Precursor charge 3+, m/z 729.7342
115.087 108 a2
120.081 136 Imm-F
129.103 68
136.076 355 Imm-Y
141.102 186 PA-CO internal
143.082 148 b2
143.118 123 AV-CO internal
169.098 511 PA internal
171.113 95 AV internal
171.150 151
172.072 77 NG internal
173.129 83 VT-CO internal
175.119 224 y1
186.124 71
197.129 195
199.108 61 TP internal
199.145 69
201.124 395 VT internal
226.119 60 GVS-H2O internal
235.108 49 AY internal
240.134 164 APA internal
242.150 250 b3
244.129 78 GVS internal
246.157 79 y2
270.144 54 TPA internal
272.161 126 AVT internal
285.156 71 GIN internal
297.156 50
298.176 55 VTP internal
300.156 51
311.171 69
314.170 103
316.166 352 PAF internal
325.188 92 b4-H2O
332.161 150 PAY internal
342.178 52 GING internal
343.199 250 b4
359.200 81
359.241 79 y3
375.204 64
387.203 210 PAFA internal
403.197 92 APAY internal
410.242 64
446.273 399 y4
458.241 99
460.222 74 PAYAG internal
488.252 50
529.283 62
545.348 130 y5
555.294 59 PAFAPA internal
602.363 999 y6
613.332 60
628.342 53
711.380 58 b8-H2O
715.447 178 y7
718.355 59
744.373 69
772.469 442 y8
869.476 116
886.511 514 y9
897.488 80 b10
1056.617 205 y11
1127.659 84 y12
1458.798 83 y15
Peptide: AAVTPAFAPAYAGINGLGVSLAR
Estimated confidence: 0.99
Mods: none
Error: -1.8 ppm
Explained intensity: 83%
Cleavages seen: 16 of 22
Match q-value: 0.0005
Order not fixed by the main ion series: P5-A8, P9-A10, G13-I14

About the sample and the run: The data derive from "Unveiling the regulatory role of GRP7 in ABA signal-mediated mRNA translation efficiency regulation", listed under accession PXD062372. Sample: Arabidopsis thaliana. The peptides result from digestion with trypsin. Fragmentation was carried out by HCD.